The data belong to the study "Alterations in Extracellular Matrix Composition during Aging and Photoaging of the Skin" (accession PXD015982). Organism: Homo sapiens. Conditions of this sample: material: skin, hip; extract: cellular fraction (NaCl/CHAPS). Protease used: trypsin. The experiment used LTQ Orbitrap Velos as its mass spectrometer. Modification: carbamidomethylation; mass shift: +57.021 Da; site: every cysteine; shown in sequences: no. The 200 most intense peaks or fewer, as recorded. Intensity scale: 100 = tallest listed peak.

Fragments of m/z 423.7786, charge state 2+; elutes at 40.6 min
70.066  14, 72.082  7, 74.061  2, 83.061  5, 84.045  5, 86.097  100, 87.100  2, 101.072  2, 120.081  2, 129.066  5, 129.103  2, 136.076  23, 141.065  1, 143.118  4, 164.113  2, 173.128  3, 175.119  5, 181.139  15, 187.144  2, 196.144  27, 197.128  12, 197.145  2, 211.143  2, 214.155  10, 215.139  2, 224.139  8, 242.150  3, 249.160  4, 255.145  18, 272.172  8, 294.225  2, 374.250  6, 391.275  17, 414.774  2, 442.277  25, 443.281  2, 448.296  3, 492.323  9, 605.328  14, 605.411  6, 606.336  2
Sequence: QLLTPLR[Label:13C(6)]
P(correct): 99%
Calculated mass: 845.5430 Da
Precursor mass error: -0.4 ppm
Intensity explained: 58%
Protein match: Beta-galactosidase (lacZ, P00722)
Measured neutral mass: 845.543 Da
Order taken from the database: Q1-L2
Annotation: 181.139 y1, 294.225 y2, 391.275 y3, 492.323 y4, 605.411 y5, 242.150 b2, 164.113 y1-NH3, 374.250 y3-NH3, 224.139 b2-H2O, 101.072 a1, 214.155 a2, 414.774 prec-H2O^2, 187.144 int LT-CO, 197.128 int LT-H2O, 211.143 int PL, 215.139 int LT, 70.066 Imm-P, 74.061 Imm-T, 84.045 Imm-Q-NH3, 86.097 Imm-L/I, 87.100 Imm-L/I isotope